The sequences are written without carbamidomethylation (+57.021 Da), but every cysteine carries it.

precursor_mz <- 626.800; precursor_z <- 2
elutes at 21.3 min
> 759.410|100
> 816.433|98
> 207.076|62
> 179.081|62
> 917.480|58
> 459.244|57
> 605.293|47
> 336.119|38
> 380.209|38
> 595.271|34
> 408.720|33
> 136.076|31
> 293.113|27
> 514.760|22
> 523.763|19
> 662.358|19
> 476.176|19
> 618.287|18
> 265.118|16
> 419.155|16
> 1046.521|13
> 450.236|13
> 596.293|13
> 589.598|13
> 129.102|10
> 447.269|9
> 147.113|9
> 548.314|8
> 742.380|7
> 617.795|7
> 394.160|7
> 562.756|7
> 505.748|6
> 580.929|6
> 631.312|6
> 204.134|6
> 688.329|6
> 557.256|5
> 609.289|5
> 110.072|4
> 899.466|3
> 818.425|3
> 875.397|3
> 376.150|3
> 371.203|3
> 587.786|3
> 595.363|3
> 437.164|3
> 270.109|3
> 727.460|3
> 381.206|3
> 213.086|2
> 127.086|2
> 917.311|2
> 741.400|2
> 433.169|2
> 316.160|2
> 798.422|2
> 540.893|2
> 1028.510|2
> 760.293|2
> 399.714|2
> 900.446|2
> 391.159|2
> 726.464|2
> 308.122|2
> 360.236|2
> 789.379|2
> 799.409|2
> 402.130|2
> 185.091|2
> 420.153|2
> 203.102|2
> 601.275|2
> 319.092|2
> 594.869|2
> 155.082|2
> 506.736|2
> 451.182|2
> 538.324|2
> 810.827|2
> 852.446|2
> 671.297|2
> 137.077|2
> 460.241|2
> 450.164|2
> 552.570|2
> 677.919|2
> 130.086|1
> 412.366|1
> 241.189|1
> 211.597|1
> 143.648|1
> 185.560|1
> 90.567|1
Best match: (carb)-YETGPGGTSRGK 0.99
Theoretical neutral mass: 1251.5844 Da
Matched intensity: 74%
Cleavages seen: 10 of 11
Source protein: FMR1-interacting protein NUFIP2 (NUFIP2, Q7Z417)
Species: Homo sapiens
Stretches of unproven order: none
What each peak is: 127.09 is GP-CO internal, 129.10 is y1-H2O, 130.09 is y1-NH3, 136.08 is imm. Y, 137.08 is imm. Y iso1, 147.11 is y1, 155.08 is GP internal, 179.08 is a1, 204.13 is y2, 207.08 is b1, 308.12 is a2, 336.12 is b2, 360.24 is y3, 371.20 is y8-H2O++, 380.21 is y8++, 399.71 is y9-H2O++, 408.72 is y9++, 419.16 is b3-H2O, 437.16 is b3, 447.27 is y4, 450.24 is y10-H2O++, 459.24 is y10++, 476.18 is b4-H2O, 514.76 is y11-H2O++, 523.76 is y11++, 548.31 is y5, 617.80 is parent-H2O++, 618.29 is parent-NH3++, 662.36 is y7, 741.40 is y8-H2O, 742.38 is y8-NH3, 759.41 is y8, 798.42 is y9-H2O, 799.41 is y9-NH3, 816.43 is y9, 899.47 is y10-H2O, 900.45 is y10-NH3, 917.48 is y10, 1028.51 is y11-H2O, 1046.52 is y11

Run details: The sample comes from Homo sapiens. Sample conditions: strain: U2OS; treatment: hydroxyurea; time: 2 h; extract: His10-SUMO-2 conjugate purification (denaturing). Proteolysis was carried out with trypsin. Fragmented using HCD.